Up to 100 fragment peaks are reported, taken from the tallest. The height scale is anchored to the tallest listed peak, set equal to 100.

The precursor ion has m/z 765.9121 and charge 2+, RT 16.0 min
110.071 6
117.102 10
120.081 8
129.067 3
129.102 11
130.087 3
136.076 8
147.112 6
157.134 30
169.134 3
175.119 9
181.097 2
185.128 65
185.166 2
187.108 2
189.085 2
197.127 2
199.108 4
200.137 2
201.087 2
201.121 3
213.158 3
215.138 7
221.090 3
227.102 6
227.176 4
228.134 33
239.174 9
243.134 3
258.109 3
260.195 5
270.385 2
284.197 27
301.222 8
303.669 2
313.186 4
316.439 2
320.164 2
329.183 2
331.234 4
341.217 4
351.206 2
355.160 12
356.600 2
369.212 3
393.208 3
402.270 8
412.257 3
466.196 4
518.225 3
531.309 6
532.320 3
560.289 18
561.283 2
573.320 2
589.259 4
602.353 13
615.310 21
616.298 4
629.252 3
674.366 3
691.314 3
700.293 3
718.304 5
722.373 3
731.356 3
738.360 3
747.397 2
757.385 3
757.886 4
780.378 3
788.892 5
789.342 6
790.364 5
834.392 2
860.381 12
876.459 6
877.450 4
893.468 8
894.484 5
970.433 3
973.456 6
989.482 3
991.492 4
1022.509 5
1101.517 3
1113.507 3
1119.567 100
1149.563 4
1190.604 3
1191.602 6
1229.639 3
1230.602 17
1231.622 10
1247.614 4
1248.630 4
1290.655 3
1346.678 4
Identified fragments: y1 +K (147.112), y2 +L (260.195), y3 +A (331.234), y4 +A (402.270), y5 +E (531.309), y6 +A (602.353), y9 +QEY (1022.509), y10 +P (1119.567), y10 2+ (560.289), y11 +Q (1247.614), y12 +V (1346.678), b2 +AL (185.128), b3 +V (284.197), b4 +Q (412.257), y1-H2O (129.102), y1-NH3 (130.087), y7-H2O (747.397), y8-H2O (876.459), y11-H2O (1229.639), y11-NH3 (1230.602), y11-H2O 2+ (615.310), a2 (157.134), precursor-NH3 2+ (757.385), internal-LV-CO (185.166), internal-VQ-CO (200.137), internal-AE (201.087), internal-LV (213.158), internal-VQ (228.134), internal-QE (258.109), internal-LVQ (341.217), internal-PQE (355.160), internal-PQEY (518.225), internal-PQEYA (589.259), internal-PQEYAE (718.304), imm Y (136.076), precursor-NH3 2+ isotope (757.886)
Likeliest peptide: ALVQPQEYAEAALK (98%)
Elemental formula: C69H111N17O22 | Theoretical neutral mass: 1529.8090 Da | Cleavages seen: 10 of 13

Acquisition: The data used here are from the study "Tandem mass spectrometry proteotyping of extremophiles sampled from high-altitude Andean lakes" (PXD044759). The sample: organism: unclassified Chromatiaceae bacterium; strain: isolate SS13; material: cells. For digestion, trypsin was used. Analysis was carried out on Q Exactive HF.